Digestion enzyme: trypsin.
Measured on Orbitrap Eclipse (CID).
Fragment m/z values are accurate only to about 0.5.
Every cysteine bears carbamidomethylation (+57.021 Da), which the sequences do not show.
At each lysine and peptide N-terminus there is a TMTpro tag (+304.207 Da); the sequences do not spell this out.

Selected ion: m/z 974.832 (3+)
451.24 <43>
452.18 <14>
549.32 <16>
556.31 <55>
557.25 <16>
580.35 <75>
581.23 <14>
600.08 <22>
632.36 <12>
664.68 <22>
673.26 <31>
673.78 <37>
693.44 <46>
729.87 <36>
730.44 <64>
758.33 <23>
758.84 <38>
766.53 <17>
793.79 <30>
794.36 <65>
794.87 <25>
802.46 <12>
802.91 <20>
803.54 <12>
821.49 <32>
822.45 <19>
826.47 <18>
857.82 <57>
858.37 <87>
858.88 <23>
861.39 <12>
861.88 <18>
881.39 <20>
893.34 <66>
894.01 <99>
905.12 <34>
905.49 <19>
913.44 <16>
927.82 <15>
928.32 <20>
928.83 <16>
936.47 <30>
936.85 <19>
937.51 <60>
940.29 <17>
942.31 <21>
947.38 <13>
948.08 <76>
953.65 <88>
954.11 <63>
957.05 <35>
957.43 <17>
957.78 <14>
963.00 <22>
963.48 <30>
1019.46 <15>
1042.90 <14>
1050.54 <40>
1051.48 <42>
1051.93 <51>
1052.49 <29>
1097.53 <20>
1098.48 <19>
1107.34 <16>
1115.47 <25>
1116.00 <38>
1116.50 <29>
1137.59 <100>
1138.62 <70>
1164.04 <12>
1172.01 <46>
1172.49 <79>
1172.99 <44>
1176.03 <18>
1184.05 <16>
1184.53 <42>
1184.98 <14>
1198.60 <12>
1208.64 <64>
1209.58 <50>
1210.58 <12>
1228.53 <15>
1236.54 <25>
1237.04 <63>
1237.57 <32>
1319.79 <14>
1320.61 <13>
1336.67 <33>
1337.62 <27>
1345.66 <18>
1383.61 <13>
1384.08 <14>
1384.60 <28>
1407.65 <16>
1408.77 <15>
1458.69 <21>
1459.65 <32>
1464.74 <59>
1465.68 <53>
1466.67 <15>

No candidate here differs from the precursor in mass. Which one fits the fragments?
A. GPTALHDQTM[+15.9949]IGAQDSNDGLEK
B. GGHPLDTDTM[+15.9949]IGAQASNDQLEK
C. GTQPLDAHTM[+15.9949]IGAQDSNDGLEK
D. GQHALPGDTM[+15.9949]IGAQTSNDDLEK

It's B: GGHPLDTDTM[+15.9949]IGAQASNDQLEK.

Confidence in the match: high, 99%
Annotated peaks:
451.24 y1+
580.35 y2+
693.44 y3+
821.49 y4+
936.47 y5+
1050.54 y6+
1137.59 y7+
1208.64 y8+
1336.67 y9+
1407.65 y10+
1464.74 y11+
913.44 y14++
1184.53 y19++
556.31 b3+
766.53 b5+
881.39 b6+
1097.53 b8+
549.32 b8++
1198.60 b9+
600.08 b9++
1345.66 b10+
673.26 b10++
1458.69 b11+
729.87 b11++
758.84 b12++
794.36 b13++
858.37 b14++
893.34 b15++
936.85 b16++
1051.93 b18++
1116.00 b19++
1172.49 b20++
1237.04 b21++
452.18 y1+ isotope
557.25 b3+ isotope
581.23 y2+ isotope
822.45 y4+ isotope
1138.62 y7+ isotope
1209.58 y8+ isotope
1337.62 y9+ isotope
1408.77 y10+ isotope
1465.68 y11+ isotope